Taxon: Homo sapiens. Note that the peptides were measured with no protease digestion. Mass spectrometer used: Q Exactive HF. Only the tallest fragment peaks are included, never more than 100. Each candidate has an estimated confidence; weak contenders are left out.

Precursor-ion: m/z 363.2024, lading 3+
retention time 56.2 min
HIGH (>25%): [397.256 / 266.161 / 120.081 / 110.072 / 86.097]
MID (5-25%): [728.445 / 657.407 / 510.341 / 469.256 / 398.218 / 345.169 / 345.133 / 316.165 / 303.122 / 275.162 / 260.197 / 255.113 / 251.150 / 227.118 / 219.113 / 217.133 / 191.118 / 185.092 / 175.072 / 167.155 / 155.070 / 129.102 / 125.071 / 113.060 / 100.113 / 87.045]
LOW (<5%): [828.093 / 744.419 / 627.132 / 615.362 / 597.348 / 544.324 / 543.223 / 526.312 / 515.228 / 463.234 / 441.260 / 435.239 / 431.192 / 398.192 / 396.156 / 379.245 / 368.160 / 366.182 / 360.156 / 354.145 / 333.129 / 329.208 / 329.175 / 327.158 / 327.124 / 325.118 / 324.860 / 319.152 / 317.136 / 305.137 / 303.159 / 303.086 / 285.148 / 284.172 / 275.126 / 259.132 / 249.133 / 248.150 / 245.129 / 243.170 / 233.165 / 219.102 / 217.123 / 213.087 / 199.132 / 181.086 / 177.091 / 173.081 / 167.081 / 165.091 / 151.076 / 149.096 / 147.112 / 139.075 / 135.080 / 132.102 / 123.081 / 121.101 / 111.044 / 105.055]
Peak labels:
- 132.10: y1
- 260.20: y2
- 397.26: y3
- 199.13: y3 2+
- 510.34: y4
- 657.41: y5
- 329.21: y5 2+
- 728.45: y6
- 324.86: y8 3+
- 213.09: b2
- 360.16: b3
- 431.19: b4
- 243.17: y2-NH3
- 379.25: y3-H2O
- 185.09: a2
- 191.12: int. FA-CO
- 217.13: int. PF-CO
- 219.11: int. FA
- 245.13: int. PF
- 251.15: int. IH
- 266.16: int. HK
- 316.17: int. PFA
- 366.18: int. FAF
- 398.22: int. FIH
- 463.23: int. PFAF
- 469.26: int. AFIH
- 526.31: int. FIHK
- 86.10: imm. L/I
- 110.07: imm. H
- 120.08: imm. F
Shortlist: {"DPFAFIHKI": "99%"}
Modified residues: none | Bonds covered: 8 of 8 | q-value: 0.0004 | From protein: Lysine-specific demethylase 5B (KDM5B, Q9UGL1) | Location: 44-52 | Taxon: Homo sapiens | Measured neutral mass: 1086.585 Da | Order not shown by the fragments: none